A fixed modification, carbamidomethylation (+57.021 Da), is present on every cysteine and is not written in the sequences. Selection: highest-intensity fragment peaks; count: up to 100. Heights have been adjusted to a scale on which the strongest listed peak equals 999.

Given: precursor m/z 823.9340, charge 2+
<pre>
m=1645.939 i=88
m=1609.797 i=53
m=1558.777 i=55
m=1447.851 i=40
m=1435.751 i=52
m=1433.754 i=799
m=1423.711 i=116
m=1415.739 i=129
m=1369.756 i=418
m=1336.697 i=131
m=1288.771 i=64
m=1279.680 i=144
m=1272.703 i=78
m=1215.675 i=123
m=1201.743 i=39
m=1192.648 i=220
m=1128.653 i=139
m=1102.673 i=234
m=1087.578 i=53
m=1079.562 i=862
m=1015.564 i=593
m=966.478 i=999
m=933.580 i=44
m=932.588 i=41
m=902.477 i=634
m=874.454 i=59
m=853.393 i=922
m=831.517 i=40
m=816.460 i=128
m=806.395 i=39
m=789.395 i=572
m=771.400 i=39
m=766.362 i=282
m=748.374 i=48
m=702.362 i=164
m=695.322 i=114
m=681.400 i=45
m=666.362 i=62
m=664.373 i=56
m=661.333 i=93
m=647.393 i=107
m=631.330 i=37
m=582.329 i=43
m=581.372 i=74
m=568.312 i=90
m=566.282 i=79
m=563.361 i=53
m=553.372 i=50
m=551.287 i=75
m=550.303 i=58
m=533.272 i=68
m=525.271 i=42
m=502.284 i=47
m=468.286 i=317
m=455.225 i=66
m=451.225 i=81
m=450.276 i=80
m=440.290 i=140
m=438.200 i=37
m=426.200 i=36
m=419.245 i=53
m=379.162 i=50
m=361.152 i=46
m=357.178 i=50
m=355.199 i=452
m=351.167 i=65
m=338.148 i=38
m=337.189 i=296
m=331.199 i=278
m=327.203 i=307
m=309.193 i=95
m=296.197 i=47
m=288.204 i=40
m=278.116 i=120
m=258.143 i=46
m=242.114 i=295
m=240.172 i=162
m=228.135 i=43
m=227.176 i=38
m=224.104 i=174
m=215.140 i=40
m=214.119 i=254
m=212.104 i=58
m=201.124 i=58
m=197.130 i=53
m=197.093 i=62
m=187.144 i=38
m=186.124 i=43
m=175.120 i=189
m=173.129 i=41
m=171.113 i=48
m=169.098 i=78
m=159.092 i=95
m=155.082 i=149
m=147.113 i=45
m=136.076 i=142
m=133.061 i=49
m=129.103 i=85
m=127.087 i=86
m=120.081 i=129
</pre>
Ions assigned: 175.12 = y1 +R | 288.20 = y2 +L | 419.25 = y3 +M | 566.28 = y4 +M[+15.9949] | 695.32 = y5 +E | 766.36 = y6 +A | 853.39 = y7 +S | 966.48 = y8 +L | 1079.56 = y9 +I | 1192.65 = y10 +I | 1279.68 = y11 +S | 1336.70 = y12 +G | 1433.75 = y13 +P | 214.12 = b2 +VN | 455.23 = b5 +PGS | 568.31 = b6 +I | 681.40 = b7 +I | 502.28 = y4-CH4SO | 631.33 = y5-CH4SO | 702.36 = y6-CH4SO | 789.40 = y7-CH4SO | 902.48 = y8-CH4SO | 1015.56 = y9-CH4SO | 1128.65 = y10-CH4SO | 1215.68 = y11-CH4SO | 1272.70 = y12-CH4SO | 1369.76 = y13-CH4SO | 1415.74 = y13-H2O | 197.09 = b2-NH3 | 351.17 = b4-NH3 | 438.20 = b5-NH3 | 550.30 = b6-H2O | 551.29 = b6-NH3 | 664.37 = b7-NH3 | 186.12 = a2 | 224.10 = PGS-H2O internal | 242.11 = PGS internal | 355.20 = PGSI internal | 468.29 = PGSII internal | 581.37 = PGSIIL internal
Ranking:
1. VNPGSIILSAEM[+15.9949]MLR (confidence 95%)
2. VNPGSIILSAEMM[+15.9949]LR (confidence 5%)
Positional isomers that this scan does not fully resolve.
Modifications: oxidation on M12 | Molecular formula: C70H123N19O22S2 | Intensity explained: 67% | Cleavages seen: 13 of 14 | Precursor neutral mass: 1645.853 Da

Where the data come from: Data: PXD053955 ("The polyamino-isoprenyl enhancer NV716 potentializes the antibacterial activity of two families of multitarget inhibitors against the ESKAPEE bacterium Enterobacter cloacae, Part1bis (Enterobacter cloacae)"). Sample origin: Enterobacter cloacae. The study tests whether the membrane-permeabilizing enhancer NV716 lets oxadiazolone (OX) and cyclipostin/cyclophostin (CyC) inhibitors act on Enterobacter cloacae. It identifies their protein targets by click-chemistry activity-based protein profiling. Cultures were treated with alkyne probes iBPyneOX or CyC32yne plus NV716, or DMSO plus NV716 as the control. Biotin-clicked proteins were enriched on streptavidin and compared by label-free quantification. Protease for the digest: trypsin. Instrument of acquisition: Q Exactive Plus. Where isotope peaks gave a fragment's charge, it was converted to its singly charged m/z.